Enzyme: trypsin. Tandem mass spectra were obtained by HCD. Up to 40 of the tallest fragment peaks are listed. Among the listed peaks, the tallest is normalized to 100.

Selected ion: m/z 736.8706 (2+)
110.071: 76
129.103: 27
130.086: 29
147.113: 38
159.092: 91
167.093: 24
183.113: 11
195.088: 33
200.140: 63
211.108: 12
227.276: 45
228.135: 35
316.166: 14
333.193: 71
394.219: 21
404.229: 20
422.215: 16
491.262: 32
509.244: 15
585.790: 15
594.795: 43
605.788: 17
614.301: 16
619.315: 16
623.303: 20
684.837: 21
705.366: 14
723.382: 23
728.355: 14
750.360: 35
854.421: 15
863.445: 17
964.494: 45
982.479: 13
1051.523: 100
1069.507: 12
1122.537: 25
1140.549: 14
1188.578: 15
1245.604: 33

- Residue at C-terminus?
  K (lysine).

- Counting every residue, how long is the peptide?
  The peptide has 13 residues.

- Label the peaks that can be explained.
  147.113 is y1; 333.193 is y2; 404.229 is y3; 491.262 is y4; 619.315 is y5; 750.360 is y6; 863.445 is y7; 964.494 is y8; 1051.523 is y9; 1188.578 is y10; 594.795 is y10^2; 1245.604 is y11; 623.303 is y11^2; 228.135 is b2; 422.215 is b4; 509.244 is b5; 723.382 is b7; 854.421 is b8; 982.479 is b9; 1069.507 is b10; 1140.549 is b11; 129.103 is y1-H2O; 130.086 is y1-NH3; 316.166 is y2-NH3; 585.790 is y10-H2O^2; 614.301 is y11-H2O^2; 211.108 is b2-NH3; 705.366 is b7-H2O; 1122.537 is b11-H2O; 200.140 is a2; 394.219 is a4; 728.355 is precursor-NH3^2; 167.093 is int. GH-CO; 195.088 is int. GH; 110.071 is immonium H; 159.092 is immonium W

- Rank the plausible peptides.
  NLGHSTIMQSAWK
Certainty: 0.99

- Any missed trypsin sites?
  Zero.

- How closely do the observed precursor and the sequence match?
  From the calculated m/z, 736.8694, an error of +1.7 ppm follows.